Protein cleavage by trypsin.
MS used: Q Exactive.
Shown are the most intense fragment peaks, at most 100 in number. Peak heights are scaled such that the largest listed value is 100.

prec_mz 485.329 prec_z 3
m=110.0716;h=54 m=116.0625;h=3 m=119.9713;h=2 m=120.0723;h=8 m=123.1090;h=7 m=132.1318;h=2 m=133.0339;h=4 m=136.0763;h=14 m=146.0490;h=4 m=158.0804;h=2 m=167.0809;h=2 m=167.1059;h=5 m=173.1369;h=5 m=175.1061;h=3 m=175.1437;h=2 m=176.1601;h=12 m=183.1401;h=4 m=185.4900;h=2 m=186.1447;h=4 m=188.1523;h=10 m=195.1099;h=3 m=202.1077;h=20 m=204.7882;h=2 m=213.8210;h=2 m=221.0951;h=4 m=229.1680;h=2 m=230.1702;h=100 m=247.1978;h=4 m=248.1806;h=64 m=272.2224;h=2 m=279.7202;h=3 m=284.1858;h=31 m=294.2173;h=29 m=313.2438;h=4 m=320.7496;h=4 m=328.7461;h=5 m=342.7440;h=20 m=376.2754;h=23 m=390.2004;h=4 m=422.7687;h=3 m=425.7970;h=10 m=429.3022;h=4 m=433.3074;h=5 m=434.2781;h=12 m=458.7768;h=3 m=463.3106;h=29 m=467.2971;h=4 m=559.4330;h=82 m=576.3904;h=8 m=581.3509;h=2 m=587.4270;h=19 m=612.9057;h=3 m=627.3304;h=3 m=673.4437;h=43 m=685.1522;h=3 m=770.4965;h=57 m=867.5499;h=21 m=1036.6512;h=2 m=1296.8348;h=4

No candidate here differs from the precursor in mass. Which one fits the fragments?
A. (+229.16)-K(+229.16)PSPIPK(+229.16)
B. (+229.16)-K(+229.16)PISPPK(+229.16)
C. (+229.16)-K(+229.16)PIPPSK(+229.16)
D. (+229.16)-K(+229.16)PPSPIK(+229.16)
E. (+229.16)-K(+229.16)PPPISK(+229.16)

Candidate E: (+229.16)-K(+229.16)PPPISK(+229.16). Series b and y, matched ions: 7 for A, 7 for B, 8 for C, 8 for D and 10 for E.

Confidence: 0.99
Identified fragments: 230.1702 = cleaved tag; 294.2173 = b1^2; 342.7440 = b2^2; 376.2754 = y1; 434.2781 = y6^2; 463.3106 = y2; 559.4330 = a1; 576.3904 = y3; 587.4270 = b1; 673.4437 = y4; 770.4965 = y5; 867.5499 = y6